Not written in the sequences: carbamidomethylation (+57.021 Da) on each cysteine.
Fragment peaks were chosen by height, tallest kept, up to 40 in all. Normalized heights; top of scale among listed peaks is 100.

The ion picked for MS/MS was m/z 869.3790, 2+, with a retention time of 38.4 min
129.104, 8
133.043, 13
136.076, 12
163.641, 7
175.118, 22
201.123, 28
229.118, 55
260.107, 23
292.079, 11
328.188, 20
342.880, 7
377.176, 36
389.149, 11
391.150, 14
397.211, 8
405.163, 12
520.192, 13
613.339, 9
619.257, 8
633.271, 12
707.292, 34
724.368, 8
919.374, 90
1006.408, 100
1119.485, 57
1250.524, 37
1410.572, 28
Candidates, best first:
1. VEVCMLSPDSAGDSDR - 99%
Chemical formula: C68H112N20O29S2
Theoretical neutral mass: 1736.7345 Da
Precursor error: +5.1 ppm
Explained intensity: 87%
Bond coverage: 9 of 15
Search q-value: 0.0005
Observed mass: 1736.743 Da
Order not shown by the fragments: V1-E2, P8-D9, S10-D13, S14-D15
Fragment ions: 175.118 is y1, 377.176 is y3, 707.292 is y7, 919.374 is y9, 1006.408 is y10, 1119.485 is y11, 1250.524 is y12, 1410.572 is y13, 229.118 is b2, 328.188 is b3, 619.257 is b5, 201.123 is a2, 260.107 is int(VC), 292.079 is int(CM), 389.149 is int(EVC), 405.163 is int(CML), 520.192 is int(EVCM), 133.043 is Imm-C(cam)

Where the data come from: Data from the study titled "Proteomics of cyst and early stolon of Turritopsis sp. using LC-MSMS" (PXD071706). Recorded for this sample: organism: Turritopsis sp; material: cyst; treatment: mechanical injury. Protease for the digest: trypsin. Mass spectrometer: LTQ Orbitrap. Fragmentation method: HCD.